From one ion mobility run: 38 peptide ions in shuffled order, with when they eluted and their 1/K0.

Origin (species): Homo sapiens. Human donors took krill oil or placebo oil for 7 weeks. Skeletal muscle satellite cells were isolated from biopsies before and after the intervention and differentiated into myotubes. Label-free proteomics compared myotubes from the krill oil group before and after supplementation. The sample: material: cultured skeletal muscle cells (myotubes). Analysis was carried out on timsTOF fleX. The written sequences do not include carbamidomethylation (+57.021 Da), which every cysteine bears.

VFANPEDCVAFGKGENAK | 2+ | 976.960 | 22.4 min | 1.056
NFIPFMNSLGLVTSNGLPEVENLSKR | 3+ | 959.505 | 55.4 min | 0.911
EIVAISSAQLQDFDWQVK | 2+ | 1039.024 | 46.6 min | 1.077
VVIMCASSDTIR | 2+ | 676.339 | 22.7 min | 0.884
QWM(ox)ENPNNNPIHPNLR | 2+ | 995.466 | 20.1 min | 1.054
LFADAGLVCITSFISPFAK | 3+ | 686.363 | 60.5 min | 0.864
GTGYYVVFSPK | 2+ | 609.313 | 28.3 min | 0.881
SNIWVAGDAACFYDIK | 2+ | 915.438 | 41.3 min | 1.007
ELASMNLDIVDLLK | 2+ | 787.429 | 56.5 min | 0.979
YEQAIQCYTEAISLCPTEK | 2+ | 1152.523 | 35.7 min | 1.149
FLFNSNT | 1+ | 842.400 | 31.2 min | 1.196
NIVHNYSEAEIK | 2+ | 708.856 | 14.3 min | 0.918
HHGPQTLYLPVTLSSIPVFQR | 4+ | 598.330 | 46.0 min | 0.859
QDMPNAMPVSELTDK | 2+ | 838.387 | 29.4 min | 0.965
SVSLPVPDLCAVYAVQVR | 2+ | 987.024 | 50.0 min | 1.051
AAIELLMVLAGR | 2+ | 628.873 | 54.4 min | 0.863
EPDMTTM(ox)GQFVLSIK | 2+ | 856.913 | 49.0 min | 0.997
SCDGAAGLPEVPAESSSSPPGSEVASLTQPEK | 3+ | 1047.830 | 34.9 min | 0.952
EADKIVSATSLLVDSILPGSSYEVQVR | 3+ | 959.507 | 55.4 min | 0.916
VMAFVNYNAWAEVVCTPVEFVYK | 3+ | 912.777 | 48.1 min | 1.014
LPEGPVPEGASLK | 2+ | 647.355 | 23.2 min | 0.893
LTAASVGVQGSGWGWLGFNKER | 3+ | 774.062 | 40.4 min | 0.928
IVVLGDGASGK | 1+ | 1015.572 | 18.9 min | 1.276
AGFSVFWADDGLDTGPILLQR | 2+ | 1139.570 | 56.9 min | 1.163
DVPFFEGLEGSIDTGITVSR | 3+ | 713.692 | 55.8 min | 0.914
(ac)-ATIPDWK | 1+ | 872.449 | 31.7 min | 1.222
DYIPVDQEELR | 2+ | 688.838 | 27.0 min | 0.889
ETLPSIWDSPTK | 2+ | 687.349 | 31.6 min | 0.894
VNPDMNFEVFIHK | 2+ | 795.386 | 34.7 min | 0.960
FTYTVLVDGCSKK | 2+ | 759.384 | 23.6 min | 0.995
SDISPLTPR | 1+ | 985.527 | 17.9 min | 1.274
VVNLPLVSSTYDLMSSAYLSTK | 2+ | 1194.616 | 57.6 min | 1.214
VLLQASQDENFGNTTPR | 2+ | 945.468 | 24.8 min | 1.049
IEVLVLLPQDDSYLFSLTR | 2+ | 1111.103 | 59.4 min | 1.133
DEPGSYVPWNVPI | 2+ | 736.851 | 55.5 min | 0.885
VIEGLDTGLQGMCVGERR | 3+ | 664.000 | 29.0 min | 0.861
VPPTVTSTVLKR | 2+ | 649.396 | 17.3 min | 0.901
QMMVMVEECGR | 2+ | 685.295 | 22.9 min | 0.867